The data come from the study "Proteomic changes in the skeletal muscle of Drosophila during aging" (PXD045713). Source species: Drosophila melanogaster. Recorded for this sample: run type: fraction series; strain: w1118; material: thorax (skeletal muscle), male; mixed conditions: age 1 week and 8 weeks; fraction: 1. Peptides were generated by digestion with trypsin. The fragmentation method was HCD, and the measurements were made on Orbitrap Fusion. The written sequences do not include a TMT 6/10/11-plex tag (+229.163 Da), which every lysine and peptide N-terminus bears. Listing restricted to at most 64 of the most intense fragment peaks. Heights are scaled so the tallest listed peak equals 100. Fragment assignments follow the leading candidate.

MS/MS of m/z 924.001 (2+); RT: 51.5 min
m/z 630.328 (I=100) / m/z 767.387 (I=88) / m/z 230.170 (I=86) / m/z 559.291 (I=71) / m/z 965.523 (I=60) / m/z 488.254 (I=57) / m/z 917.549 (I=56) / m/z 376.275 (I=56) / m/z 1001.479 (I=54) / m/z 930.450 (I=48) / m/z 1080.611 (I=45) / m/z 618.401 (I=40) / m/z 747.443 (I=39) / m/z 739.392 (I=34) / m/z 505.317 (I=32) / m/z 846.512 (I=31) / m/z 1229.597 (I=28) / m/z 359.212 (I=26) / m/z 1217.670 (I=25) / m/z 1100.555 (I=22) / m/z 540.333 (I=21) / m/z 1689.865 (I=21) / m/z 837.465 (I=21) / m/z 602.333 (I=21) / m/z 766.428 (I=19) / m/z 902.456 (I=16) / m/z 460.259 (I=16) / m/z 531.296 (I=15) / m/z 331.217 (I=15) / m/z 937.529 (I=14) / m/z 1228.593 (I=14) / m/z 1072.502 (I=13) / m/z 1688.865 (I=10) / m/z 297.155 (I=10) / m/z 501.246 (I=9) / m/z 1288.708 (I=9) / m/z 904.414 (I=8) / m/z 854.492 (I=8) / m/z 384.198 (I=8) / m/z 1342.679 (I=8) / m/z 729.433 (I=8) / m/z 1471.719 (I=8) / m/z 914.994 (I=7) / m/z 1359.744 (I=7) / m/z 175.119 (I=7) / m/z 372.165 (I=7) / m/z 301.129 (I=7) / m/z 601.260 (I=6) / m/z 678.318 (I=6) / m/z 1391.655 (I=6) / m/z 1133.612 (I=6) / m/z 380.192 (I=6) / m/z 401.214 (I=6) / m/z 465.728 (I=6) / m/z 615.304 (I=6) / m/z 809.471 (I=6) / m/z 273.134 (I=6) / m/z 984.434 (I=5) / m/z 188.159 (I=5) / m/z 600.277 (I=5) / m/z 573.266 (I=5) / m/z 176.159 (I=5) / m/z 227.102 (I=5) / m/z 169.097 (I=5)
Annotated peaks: 376.275 [y1 +K], 505.317 [y2 +E], 618.401 [y3 +L], 747.443 [y4 +E], 846.512 [y5 +V], 917.549 [y6 +A], 1080.611 [y7 +Y], 1217.670 [y8 +H], 1288.708 [y9 +A], 1359.744 [y10 +A], 359.212 [b1 +E], 488.254 [b2 +E], 559.291 [b3 +A], 630.328 [b4 +A], 767.387 [b5 +H], 930.450 [b6 +Y], 465.728 [b6++], 1001.479 [b7 +A], 501.246 [b7++], 1100.555 [b8 +V], 1229.597 [b9 +E], 615.304 [b9++], 1342.679 [b10 +L], 1471.719 [b11 +E], 729.433 [y4-H2O], 331.217 [a1], 460.259 [a2], 531.296 [a3], 602.333 [a4], 739.392 [a5], 902.456 [a6], 914.994 [parent-H2O++], 273.134 [internal HY-CO], 301.129 [internal HY], 372.165 [internal AHY], 230.170 [cleaved tag]
ID: EEAAHYAVELEK, very strong
Chemical formula: C77[13C]8H133N17[15N]2O26; Monoisotopic mass: 1845.9878 Da; Cleavages seen: 11 of 11; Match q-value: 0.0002; From protein: Bruchpilot, isoform N (brp, A0ACD4DAP6); Protein positions: 1521-1532; Protein's organism: Drosophila melanogaster; Order taken from the database: none